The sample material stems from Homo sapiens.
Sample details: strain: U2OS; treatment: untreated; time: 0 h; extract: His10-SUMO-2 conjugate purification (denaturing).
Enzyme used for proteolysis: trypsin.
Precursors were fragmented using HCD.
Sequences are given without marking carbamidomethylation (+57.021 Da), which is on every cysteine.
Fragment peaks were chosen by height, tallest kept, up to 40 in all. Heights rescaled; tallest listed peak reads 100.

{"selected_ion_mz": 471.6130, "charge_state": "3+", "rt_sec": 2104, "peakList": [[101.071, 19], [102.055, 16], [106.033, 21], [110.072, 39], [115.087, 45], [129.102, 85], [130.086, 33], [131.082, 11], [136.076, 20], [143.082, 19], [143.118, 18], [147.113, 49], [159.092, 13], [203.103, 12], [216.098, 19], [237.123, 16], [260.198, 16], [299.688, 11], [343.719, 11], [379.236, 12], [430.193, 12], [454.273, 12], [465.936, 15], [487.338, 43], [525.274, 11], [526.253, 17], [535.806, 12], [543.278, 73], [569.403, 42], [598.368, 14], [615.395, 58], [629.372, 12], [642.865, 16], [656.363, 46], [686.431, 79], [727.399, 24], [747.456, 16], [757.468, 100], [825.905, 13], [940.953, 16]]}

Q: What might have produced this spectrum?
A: KEGDLIAAQARLK
How sure: high

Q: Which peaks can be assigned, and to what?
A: 101.071: immonium Q, 102.055: immonium E, 115.087: internal AA-CO, 129.102: y1-H2O, 130.086: y1-NH3, 143.082: internal AA, 147.113: y1, 260.198: y2, 299.688: y5-NH3 2+, 343.719: y6 2+, 379.236: y7 2+, 430.193: b4, 465.936: p-NH3 3+, 487.338: y4, 526.253: b5-NH3, 543.278: b5, 598.368: y5-NH3, 615.395: y5, 642.865: y12 2+, 656.363: b6, 686.431: y6, 727.399: b7, 757.468: y7